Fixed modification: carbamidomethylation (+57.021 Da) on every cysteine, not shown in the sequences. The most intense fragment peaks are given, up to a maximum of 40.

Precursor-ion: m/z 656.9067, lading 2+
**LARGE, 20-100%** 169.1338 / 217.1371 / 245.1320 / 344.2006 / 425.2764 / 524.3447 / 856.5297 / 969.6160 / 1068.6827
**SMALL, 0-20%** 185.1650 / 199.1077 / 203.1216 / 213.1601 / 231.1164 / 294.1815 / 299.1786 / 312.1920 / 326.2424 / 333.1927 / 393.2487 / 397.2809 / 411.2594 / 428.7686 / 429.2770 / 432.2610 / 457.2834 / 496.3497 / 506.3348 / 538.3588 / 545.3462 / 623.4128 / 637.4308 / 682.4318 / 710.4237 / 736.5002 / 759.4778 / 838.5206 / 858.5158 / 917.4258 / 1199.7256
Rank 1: LMVIPTIIVWK - 99%
Molecular formula: C65H109N13O13S
Theoretical neutral mass: 1311.7989 Da
Error: -0.0 ppm
Cleavages seen: 8 of 10
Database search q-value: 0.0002
From protein: Thioredoxin domain-containing protein 17 (LOC113508756, A0A7E5X5B1)
Residues: 92-102
Organism: Trichoplusia ni
Neutral mass: 1311.799 Da
Residues the ladder does not order: T6-I7, W10-K11
Annotation: y2 = 333.1927 | y3 = 432.2610 | y4 = 545.3462 | y6 = 759.4778 | y7 = 856.5297 | y7++ = 428.7686 | y8 = 969.6160 | y9 = 1068.6827 | y10 = 1199.7256 | b2 = 245.1320 | b3 = 344.2006 | b4 = 457.2834 | y7-H2O = 838.5206 | a2 = 217.1371 | VI-CO internal = 185.1650 | PT internal = 199.1077 | MV-CO internal = 203.1216 | VI internal = 213.1601 | MV internal = 231.1164 | IPT-H2O internal = 294.1815 | IPT internal = 312.1920 | IIV internal = 326.2424 | VIPT internal = 411.2594 | IPTI internal = 425.2764 | PTIIV internal = 524.3447 | PTIIVW internal = 710.4237

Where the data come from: Species listed for the study: Spodoptera frugiperda and Trichoplusia ni. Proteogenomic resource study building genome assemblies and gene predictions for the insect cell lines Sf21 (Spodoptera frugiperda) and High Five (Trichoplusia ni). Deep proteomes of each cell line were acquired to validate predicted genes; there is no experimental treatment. The sample: strain: High Five; material: cells; extract: tryptic peptides, high pH reversed-phase prefractionated; method: MaxQuant Andromeda peak list, HCD FTMS. Proteins were digested with trypsin. These are deconvoluted peaks, so an ion of higher charge, the precursor included, can appear at its 1+ m/z.